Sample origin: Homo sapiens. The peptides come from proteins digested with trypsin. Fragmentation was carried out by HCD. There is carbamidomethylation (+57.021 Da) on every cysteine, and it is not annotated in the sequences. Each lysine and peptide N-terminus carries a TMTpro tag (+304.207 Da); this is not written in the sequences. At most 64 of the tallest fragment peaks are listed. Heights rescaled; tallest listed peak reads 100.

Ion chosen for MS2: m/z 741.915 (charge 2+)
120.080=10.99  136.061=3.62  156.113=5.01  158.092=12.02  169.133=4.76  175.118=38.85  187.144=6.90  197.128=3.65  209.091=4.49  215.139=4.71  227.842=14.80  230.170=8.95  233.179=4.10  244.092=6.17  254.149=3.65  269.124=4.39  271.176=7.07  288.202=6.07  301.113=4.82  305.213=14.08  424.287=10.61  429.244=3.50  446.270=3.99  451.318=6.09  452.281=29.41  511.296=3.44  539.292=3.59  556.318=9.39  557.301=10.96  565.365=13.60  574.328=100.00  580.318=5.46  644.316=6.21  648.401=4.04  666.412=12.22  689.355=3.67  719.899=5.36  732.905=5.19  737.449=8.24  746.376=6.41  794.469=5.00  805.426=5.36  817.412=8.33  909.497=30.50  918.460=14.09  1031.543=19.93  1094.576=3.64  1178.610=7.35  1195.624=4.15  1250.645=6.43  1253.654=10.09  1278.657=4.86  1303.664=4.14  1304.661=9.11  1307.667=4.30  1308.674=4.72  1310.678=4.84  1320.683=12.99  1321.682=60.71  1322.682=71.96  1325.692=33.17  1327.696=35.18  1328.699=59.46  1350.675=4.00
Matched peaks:
y1 +R: 175.118
y2 +L: 288.202
y4 +GT: 446.270
y5 +Q: 574.328
y6 +D: 689.355
y7 +G: 746.376
y8 +A: 817.412
y9 +T: 918.460
y10 +L: 1031.543
b1 +F: 452.281
b2 +L: 565.365
b3 +T: 666.412
b4 +A: 737.449
b5 +G: 794.469
b6 +D: 909.497
b8 +QG: 1094.576
b9 +T: 1195.624
y1-NH3: 158.092
y2-NH3: 271.176
y4-NH3: 429.244
y5-H2O: 556.318
y5-NH3: 557.301
b3-H2O: 648.401
a1: 424.287
precursor-H2O^2+: 732.905
int(LT-CO): 187.144
int(LT-H2O): 197.128
int(LT): 215.139
int(DQ): 244.092
int(GDQ): 301.113
immonium F: 120.080
cleaved tag: 305.213
Potential peptides: {"FLTAGDQGTLR": "secure"}
Formula: C59[13C]7H108N16[15N]2O20
Cleavages seen: 10 of 10
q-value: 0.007
Protein match: Transducin beta-like protein 3 (TBL3, Q12788)
Residues: 262-272
Neutral mass: 1481.815 Da
Specificity: one end was not made by the enzyme
Order taken from the database: none